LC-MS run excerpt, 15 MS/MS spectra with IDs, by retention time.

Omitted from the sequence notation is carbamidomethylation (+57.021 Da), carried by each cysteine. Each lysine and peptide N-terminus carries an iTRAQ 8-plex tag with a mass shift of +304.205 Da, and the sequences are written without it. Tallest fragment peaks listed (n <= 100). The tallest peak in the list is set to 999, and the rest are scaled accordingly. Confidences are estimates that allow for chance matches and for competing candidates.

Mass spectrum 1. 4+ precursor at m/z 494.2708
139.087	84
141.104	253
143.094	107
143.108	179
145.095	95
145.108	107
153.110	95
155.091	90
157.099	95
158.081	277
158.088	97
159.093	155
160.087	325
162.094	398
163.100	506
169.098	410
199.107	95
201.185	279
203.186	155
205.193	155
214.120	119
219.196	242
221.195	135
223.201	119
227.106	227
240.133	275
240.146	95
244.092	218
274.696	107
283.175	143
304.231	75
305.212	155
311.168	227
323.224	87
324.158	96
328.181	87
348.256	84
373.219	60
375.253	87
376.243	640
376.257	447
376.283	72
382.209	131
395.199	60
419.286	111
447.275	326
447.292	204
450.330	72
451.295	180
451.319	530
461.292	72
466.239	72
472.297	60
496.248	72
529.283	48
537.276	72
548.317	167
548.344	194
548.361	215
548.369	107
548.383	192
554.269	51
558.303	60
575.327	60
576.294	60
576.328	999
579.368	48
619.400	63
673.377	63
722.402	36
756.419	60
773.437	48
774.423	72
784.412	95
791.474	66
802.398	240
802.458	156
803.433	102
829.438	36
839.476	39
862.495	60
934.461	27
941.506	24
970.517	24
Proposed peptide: AAEPEPAAAAGDAPK, probability 0.99
Modified residues: only the fixed ones | Formula: C72[13C]14H140N22[15N]2O28 | Share of listed intensity explained: 33% | Order taken from the database: E5-A7, A10-D12
Assigned peaks: 451.319 = y1; 548.369 = y2; 619.400 = y3; 862.495 = y6; 376.243 = b1; 447.292 = b2; 576.328 = b3; 673.377 = b4; 970.517 = b7; 773.437 = y5-H2O; 774.423 = y5-NH3; 784.412 = b5-H2O; 348.256 = a1; 419.286 = a2; 548.344 = a3; 214.120 = int(AAA); 240.133 = int(PAA); 244.092 = int(AGD); 324.158 = int(PEP); 382.209 = int(PAAAA); 305.212 = whole tag

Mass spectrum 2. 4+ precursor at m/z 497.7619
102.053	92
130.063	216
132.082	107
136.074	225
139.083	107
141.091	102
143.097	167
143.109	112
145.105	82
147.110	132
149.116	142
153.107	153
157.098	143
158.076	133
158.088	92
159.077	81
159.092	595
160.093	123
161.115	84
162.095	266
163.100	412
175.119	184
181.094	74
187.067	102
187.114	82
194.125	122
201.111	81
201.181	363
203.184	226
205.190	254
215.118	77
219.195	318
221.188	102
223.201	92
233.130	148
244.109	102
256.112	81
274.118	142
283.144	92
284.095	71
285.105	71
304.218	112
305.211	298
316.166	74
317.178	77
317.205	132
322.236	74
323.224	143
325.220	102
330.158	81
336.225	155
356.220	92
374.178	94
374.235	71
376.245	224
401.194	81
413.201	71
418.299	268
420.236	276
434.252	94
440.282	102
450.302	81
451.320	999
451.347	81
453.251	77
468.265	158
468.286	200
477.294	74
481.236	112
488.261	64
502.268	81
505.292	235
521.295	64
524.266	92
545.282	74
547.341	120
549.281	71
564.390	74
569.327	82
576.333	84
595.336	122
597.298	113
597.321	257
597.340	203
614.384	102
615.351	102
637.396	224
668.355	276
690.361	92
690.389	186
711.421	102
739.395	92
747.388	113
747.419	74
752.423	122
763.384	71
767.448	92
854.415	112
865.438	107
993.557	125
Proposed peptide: AEAGGGWEGSAPYK, probability 0.99
Modified residues: only the fixed ones | Formula: C75[13C]14H134N22[15N]2O27 | Share of listed intensity explained: 23% | Order taken from the database: W7-A11
Assigned peaks: 451.320 = y1; 614.384 = y2; 711.421 = y3; 356.220 = y3++; 376.245 = b1; 505.292 = b2; 576.333 = b3; 690.361 = b5; 747.388 = b6; 615.351 = b4-H2O; 477.294 = a2; 136.074 = imm Y; 159.092 = imm W; 305.211 = whole tag

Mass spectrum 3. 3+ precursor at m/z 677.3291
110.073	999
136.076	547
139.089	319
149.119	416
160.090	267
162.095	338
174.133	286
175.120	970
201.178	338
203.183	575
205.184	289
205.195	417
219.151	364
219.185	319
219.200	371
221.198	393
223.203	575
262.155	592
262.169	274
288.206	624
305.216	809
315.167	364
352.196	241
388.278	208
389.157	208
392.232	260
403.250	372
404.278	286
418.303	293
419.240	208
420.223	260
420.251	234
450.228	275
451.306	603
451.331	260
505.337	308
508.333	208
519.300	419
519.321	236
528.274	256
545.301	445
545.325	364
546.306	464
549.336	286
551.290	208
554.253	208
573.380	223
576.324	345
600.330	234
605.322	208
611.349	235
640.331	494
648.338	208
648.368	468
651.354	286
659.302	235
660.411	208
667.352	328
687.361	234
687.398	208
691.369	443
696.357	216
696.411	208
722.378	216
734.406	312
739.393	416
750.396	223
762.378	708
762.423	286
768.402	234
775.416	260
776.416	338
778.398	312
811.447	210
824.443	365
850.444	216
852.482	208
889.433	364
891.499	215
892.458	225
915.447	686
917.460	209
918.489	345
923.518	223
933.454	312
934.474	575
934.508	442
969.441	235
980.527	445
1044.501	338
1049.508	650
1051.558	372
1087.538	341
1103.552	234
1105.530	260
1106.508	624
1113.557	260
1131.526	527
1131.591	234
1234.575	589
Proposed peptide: VDENHSEFTLYESR, probability 0.99
Modified residues: only the fixed ones | Formula: C81[13C]7H132N23[15N]O31 | Share of listed intensity explained: 19% | Order taken from the database: N4-H5, Y11-E12
Assigned peaks: 175.120 = y1; 262.155 = y2; 554.253 = y4; 667.352 = y5; 768.402 = y6; 915.447 = y7; 1044.501 = y8; 1131.526 = y9; 404.278 = b1; 519.300 = b2; 648.338 = b3; 450.228 = b5++; 969.441 = b6-NH3; 110.073 = imm H; 136.076 = imm Y

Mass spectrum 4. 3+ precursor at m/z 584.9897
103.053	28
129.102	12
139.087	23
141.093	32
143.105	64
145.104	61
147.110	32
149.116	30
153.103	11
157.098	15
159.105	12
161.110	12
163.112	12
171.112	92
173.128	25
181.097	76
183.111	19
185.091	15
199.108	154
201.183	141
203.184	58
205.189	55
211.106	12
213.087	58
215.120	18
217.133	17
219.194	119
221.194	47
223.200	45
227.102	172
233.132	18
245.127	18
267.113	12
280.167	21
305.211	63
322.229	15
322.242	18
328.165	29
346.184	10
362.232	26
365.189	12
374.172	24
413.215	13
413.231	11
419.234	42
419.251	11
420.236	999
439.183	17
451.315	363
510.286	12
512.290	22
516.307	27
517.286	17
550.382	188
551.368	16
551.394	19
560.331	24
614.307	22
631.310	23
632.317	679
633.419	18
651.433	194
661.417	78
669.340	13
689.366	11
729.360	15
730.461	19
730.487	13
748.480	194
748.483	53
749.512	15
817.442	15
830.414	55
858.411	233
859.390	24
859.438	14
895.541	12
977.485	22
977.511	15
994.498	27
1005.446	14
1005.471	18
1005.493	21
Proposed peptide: DPDPEFPTVK, probability 0.99
Modified residues: only the fixed ones | Formula: C66[13C]14H125N17[15N]2O24 | Share of listed intensity explained: 67% | Order taken from the database: none
Assigned peaks: 451.315 = y1; 550.382 = y2; 651.433 = y3; 748.483 = y4; 895.541 = y5; 420.236 = b1; 517.286 = b2; 632.317 = b3; 729.360 = b4; 858.411 = b5; 1005.493 = b6; 633.419 = y3-H2O; 730.461 = y4-H2O; 614.307 = b3-H2O; 830.414 = a5; 977.485 = a6; 171.112 = int(PT-CO); 181.097 = int(PT-H2O); 185.091 = int(PD-CO); 199.108 = int(PT); 213.087 = int(PD); 217.133 = int(FP-CO); 227.102 = int(PE); 245.127 = int(FP); 305.211 = whole tag

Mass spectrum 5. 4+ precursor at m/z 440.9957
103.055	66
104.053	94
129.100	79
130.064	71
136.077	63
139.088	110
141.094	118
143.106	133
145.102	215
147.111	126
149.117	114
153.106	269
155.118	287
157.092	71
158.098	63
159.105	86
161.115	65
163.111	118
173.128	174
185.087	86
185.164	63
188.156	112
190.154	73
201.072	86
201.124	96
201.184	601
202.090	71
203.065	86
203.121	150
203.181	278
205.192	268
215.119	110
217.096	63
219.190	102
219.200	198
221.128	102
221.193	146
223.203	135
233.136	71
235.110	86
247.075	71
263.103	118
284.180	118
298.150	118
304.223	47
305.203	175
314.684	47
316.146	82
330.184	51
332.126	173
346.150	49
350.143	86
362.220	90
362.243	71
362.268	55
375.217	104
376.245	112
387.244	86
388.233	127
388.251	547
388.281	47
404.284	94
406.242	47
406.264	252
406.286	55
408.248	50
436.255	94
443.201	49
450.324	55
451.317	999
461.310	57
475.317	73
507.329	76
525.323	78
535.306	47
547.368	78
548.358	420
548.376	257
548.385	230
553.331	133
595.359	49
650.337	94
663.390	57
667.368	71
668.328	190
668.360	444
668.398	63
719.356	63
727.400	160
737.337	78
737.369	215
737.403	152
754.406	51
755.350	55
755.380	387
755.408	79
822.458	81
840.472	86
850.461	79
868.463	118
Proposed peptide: TFDSIVMDPK, probability 0.99
Modified residues: only the fixed ones | Formula: C65[13C]14H129N17[15N]2O23S | Share of listed intensity explained: 24% | Order taken from the database: V6-M7
Assigned peaks: 451.317 = y1; 548.376 = y2; 663.390 = y3; 406.264 = b1; 553.331 = b2; 668.360 = b3; 755.380 = b4; 868.463 = b5; 650.337 = b3-H2O; 737.369 = b4-H2O; 850.461 = b5-H2O; 840.472 = a5; 104.053 = imm M

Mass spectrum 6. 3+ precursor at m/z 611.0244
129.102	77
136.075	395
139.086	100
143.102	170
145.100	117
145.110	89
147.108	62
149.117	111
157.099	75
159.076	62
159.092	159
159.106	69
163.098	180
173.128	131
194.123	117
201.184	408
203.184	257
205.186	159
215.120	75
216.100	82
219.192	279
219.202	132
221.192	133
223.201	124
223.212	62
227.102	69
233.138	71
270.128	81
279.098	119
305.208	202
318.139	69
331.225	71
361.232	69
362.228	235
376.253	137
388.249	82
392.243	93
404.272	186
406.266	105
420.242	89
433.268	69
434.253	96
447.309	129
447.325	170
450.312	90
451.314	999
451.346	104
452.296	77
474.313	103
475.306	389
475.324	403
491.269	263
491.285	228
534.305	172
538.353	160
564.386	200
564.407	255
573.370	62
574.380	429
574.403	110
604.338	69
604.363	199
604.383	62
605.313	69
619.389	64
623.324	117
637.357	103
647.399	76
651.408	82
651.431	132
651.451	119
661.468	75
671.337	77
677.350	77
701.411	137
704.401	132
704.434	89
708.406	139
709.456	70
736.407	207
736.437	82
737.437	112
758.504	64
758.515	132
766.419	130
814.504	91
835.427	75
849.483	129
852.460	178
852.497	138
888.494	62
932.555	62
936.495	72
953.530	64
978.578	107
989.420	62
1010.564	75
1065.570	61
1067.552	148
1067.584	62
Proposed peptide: GIVYDTGGLSIK, probability 0.99
Modified residues: only the fixed ones | Formula: C69[13C]14H139N19[15N]2O24 | Share of listed intensity explained: 28% | Order taken from the database: none
Assigned peaks: 451.314 = y1; 564.407 = y2; 651.431 = y3; 362.228 = b1; 475.324 = b2; 574.380 = b3; 737.437 = b4; 852.460 = b5; 953.530 = b6; 1010.564 = b7; 1067.552 = b8; 447.325 = a2; 136.075 = imm Y; 305.208 = whole tag

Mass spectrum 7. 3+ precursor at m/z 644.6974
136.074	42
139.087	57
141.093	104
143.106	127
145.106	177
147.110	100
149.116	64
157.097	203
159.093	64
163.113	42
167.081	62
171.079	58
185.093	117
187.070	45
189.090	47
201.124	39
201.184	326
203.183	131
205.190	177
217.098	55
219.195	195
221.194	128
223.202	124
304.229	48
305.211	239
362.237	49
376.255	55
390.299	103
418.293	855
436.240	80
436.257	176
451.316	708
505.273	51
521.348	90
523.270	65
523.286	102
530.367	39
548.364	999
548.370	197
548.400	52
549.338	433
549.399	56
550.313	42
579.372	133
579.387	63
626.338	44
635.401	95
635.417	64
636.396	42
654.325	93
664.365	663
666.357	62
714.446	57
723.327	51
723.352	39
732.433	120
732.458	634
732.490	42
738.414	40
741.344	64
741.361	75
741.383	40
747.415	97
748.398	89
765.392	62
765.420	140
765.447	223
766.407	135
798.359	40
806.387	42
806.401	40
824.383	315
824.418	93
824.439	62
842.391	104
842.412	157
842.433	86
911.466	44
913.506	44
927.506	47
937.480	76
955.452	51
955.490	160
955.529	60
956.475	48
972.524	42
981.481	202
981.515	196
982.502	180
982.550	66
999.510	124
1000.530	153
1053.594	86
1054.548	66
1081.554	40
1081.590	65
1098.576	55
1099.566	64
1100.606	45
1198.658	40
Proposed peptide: MSMSTLVLGEGAK, probability 0.99
Modified residues: only the fixed ones | Formula: C69[13C]14H146N20[15N]2O25S2 | Share of listed intensity explained: 20% | Order taken from the database: G9-E10, G11-A12
Assigned peaks: 451.316 = y1; 579.372 = y3; 765.447 = y5; 436.257 = b1; 523.286 = b2; 654.325 = b3; 741.361 = b4; 842.412 = b5; 955.490 = b6; 1054.548 = b7; 505.273 = b2-H2O; 723.352 = b4-H2O; 824.383 = b5-H2O; 937.480 = b6-H2O; 626.338 = a3; 305.211 = whole tag

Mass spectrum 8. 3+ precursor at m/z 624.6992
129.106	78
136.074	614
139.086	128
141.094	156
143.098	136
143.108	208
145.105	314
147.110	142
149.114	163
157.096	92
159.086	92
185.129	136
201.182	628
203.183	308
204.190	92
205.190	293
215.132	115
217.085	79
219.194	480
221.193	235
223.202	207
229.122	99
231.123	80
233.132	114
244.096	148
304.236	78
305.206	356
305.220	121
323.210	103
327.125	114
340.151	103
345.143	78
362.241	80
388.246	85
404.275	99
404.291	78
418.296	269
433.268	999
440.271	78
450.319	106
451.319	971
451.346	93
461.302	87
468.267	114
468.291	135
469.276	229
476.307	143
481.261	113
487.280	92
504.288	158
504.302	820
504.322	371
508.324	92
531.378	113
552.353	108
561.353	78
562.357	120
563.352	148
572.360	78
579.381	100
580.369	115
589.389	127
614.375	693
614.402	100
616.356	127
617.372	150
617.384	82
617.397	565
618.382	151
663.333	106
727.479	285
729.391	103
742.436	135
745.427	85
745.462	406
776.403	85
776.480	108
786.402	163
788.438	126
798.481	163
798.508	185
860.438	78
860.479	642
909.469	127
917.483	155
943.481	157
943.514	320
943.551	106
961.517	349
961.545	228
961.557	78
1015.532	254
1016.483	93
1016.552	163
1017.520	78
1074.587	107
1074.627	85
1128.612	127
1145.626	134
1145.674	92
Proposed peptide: QALQDTLALYK, probability 0.99
Modified residues: only the fixed ones | Formula: C71[13C]14H142N20[15N]2O24 | Share of listed intensity explained: 39% | Order taken from the database: none
Assigned peaks: 451.319 = y1; 614.375 = y2; 727.479 = y3; 798.508 = y4; 433.268 = b1; 504.302 = b2; 617.397 = b3; 745.462 = b4; 860.479 = b5; 961.517 = b6; 1074.627 = b7; 1145.626 = b8; 487.280 = b2-NH3; 943.514 = b6-H2O; 1128.612 = b8-NH3; 476.307 = a2; 589.389 = a3; 345.143 = int(QDT); 136.074 = imm Y

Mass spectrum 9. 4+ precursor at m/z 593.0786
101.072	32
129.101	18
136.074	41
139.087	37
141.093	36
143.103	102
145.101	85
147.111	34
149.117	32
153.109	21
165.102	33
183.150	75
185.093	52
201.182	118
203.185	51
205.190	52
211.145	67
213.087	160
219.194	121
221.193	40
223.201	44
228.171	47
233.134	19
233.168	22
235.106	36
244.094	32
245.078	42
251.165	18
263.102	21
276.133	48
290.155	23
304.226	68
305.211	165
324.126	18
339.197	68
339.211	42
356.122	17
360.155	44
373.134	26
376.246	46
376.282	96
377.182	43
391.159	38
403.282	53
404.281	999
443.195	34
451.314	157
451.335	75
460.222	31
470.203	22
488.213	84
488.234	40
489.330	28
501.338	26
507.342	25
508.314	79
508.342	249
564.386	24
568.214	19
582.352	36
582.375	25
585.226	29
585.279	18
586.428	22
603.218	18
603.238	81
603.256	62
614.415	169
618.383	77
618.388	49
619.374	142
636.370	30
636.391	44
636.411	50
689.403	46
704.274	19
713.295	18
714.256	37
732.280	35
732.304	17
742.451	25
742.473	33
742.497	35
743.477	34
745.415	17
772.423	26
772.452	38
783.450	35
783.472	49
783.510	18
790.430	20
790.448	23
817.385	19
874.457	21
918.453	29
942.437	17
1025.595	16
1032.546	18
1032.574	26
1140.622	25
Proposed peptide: VPLQPDFQDELFQGK, probability 0.99
Modified residues: only the fixed ones | Formula: C95[13C]14H169N25[15N]2O31 | Share of listed intensity explained: 45% | Order taken from the database: P5-Q8, E10-L11
Assigned peaks: 451.314 = y1; 508.342 = y2; 636.391 = y3; 783.472 = y4; 1025.595 = y6; 1140.622 = y7; 404.281 = b1; 501.338 = b2; 614.415 = b3; 742.473 = b4; 618.388 = y3-H2O; 619.374 = y3-NH3; 376.282 = a1; 586.428 = a3; 360.155 = int(PDF); 373.134 = int(QDE); 391.159 = int(DFQ); 488.213 = int(QPDF); 603.238 = int(PDFQD); 732.280 = int(PDFQDE); 101.072 = imm Q; 305.211 = whole tag

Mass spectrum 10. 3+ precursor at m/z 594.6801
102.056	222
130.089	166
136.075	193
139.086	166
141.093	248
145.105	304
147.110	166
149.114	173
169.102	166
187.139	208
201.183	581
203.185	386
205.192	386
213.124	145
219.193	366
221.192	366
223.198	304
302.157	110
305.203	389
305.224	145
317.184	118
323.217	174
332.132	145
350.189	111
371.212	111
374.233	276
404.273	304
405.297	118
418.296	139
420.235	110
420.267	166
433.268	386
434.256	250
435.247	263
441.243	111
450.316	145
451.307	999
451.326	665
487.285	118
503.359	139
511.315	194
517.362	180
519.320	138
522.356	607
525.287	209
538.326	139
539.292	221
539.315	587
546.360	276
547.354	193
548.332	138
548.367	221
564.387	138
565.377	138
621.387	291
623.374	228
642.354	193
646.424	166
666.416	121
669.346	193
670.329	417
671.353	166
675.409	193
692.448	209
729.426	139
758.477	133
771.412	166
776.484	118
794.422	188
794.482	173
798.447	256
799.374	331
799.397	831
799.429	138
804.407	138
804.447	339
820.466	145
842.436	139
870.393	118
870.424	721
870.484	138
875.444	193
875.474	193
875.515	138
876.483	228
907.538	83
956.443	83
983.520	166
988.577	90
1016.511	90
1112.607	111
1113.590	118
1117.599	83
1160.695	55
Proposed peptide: QLEEALETLK, probability 0.90
Modified residues: only the fixed ones | Formula: C65[13C]14H136N18[15N]2O25 | Share of listed intensity explained: 13% | Order taken from the database: T8-L9
Assigned peaks: 451.326 = y1; 794.482 = y4; 433.268 = b1; 546.360 = b2; 675.409 = b3; 804.447 = b4; 875.474 = b5; 988.577 = b6; 1117.599 = b7; 776.484 = y4-H2O; 102.056 = imm E

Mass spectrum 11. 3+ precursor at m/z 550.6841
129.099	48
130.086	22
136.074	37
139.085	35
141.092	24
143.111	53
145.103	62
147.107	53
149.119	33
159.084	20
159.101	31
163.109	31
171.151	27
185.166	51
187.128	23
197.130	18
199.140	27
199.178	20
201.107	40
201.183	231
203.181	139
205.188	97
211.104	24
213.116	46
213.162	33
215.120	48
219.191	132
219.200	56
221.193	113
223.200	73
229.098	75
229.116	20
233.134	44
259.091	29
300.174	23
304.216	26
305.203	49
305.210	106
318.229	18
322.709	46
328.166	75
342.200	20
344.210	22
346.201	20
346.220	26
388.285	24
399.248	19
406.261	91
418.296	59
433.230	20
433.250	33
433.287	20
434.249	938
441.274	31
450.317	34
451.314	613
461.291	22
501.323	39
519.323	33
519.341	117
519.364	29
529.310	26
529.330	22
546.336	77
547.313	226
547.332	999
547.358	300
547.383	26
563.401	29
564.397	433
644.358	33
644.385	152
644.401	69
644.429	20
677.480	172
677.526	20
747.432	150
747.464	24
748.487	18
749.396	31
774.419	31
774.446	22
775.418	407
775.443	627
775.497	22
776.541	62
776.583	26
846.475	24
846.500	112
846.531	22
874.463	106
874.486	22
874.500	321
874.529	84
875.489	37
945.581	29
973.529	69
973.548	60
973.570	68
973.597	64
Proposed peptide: EIPMVVLLK, probability 0.99
Modified residues: only the fixed ones | Formula: C63[13C]14H136N16[15N]2O18S | Share of listed intensity explained: 55% | Order taken from the database: none
Assigned peaks: 451.314 = y1; 564.397 = y2; 677.480 = y3; 776.541 = y4; 434.249 = b1; 547.332 = b2; 644.385 = b3; 775.443 = b4; 874.500 = b5; 973.570 = b6; 547.383 = y2-NH3; 529.330 = b2-H2O; 406.261 = a1; 519.341 = a2; 747.432 = a4; 846.500 = a5; 199.140 = int(VV); 229.098 = int(PM); 328.166 = int(PMV); 305.210 = whole tag

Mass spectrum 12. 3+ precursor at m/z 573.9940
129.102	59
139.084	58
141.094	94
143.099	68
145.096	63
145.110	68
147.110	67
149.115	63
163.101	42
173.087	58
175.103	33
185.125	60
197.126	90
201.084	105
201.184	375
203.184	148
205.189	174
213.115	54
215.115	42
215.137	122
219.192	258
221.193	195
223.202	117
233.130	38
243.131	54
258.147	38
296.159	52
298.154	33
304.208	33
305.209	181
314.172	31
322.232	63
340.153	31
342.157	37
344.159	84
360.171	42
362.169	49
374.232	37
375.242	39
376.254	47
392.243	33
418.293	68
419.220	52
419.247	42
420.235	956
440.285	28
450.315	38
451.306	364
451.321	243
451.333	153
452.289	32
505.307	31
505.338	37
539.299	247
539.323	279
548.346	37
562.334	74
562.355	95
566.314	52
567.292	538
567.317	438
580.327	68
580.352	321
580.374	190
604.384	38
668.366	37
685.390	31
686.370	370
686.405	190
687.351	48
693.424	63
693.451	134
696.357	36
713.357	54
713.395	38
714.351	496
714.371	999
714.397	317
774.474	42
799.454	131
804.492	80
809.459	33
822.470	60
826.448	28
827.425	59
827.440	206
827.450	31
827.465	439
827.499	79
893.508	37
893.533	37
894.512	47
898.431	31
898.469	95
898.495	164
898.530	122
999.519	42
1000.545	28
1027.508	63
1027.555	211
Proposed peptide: DFFLAELEK, probability 0.99
Modified residues: only the fixed ones | Formula: C67[13C]14H126N16[15N]2O22 | Share of listed intensity explained: 39% | Order taken from the database: none
Assigned peaks: 451.321 = y1; 580.352 = y2; 693.451 = y3; 893.533 = y5; 420.235 = b1; 567.317 = b2; 714.371 = b3; 827.465 = b4; 898.495 = b5; 1027.555 = b6; 562.355 = y2-H2O; 804.492 = y4-H2O; 696.357 = b3-H2O; 809.459 = b4-H2O; 392.243 = a1; 539.323 = a2; 686.370 = a3; 314.172 = int(LAE)

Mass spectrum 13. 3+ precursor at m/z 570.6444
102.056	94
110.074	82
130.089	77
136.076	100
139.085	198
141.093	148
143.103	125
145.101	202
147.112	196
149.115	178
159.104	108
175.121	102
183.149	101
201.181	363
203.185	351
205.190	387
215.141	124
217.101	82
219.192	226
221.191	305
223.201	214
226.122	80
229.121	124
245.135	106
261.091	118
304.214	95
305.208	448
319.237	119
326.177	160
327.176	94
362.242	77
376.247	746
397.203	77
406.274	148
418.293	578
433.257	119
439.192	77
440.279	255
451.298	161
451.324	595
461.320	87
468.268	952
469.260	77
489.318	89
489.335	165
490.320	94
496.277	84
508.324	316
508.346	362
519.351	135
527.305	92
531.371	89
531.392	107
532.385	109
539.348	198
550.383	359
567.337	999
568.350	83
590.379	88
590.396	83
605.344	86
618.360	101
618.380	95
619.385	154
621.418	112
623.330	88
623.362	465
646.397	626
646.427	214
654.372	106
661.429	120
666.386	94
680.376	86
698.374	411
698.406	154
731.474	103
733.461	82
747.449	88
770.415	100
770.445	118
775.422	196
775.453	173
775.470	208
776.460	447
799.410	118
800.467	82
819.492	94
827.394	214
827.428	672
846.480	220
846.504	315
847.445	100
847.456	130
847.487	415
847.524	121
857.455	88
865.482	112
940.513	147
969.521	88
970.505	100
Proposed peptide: YVMELFDGK, probability 0.99
Modified residues: only the fixed ones | Formula: C65[13C]14H124N16[15N]2O21S | Share of listed intensity explained: 28% | Order taken from the database: none
Assigned peaks: 451.324 = y1; 508.346 = y2; 623.362 = y3; 770.445 = y4; 468.268 = b1; 567.337 = b2; 698.374 = b3; 827.428 = b4; 940.513 = b5; 433.257 = y5-H2O++; 680.376 = b3-H2O; 440.279 = a1; 539.348 = a2; 102.056 = imm E; 136.076 = imm Y

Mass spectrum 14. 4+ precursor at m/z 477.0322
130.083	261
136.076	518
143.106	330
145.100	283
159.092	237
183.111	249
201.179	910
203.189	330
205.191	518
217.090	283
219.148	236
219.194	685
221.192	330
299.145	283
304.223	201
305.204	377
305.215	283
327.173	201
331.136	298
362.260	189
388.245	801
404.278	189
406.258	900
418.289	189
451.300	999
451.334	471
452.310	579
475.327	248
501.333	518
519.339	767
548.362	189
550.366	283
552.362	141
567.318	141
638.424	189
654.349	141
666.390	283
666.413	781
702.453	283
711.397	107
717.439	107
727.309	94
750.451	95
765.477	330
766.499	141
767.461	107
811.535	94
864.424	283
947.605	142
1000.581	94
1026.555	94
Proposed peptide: TIFVLSENFVK, probability 0.90
Modified residues: only the fixed ones | Formula: C76[13C]14H145N19[15N]2O23 | Share of listed intensity explained: 22% | Order taken from the database: L5-K11
Assigned peaks: 750.451 = y10++; 406.258 = b1; 519.339 = b2; 666.413 = b3; 765.477 = b4; 501.333 = b2-H2O; 947.605 = b6-H2O; 638.424 = a3

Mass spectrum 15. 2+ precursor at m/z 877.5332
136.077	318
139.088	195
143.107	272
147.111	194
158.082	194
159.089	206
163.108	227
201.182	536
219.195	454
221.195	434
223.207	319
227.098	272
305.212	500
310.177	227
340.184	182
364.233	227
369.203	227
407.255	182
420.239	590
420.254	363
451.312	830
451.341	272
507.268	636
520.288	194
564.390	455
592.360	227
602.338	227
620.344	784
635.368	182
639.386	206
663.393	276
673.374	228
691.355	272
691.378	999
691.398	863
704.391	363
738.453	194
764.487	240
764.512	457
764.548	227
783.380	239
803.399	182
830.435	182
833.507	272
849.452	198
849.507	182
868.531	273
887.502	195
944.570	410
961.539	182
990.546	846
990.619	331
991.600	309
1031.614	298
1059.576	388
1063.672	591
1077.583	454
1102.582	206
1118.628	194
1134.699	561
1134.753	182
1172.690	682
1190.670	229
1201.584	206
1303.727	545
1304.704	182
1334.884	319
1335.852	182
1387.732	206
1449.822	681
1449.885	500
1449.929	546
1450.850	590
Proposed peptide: DSLAWLSLIK, probability 0.99
Modified residues: only the fixed ones | Formula: C68[13C]14H136N18[15N]2O21 | Share of listed intensity explained: 39% | Order taken from the database: W5-L6
Assigned peaks: 451.312 = y1; 564.390 = y2; 764.512 = y4; 1063.672 = y6; 1134.699 = y7; 420.239 = b1; 507.268 = b2; 620.344 = b3; 691.398 = b4; 990.546 = b6; 1077.583 = b7; 1190.670 = b8; 1303.727 = b9; 602.338 = b3-H2O; 673.374 = b4-H2O; 1059.576 = b7-H2O; 592.360 = a3; 663.393 = a4; 868.531 = parent-H2O++; 159.089 = imm W; 305.212 = whole tag

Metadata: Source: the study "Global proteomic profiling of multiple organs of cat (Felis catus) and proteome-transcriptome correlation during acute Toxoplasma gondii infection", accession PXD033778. Organism(s): Felis catus. Conditions of this sample: time: 7 days post-infection. Peptides were generated by digestion with trypsin. The measurements were made on TripleTOF 5600.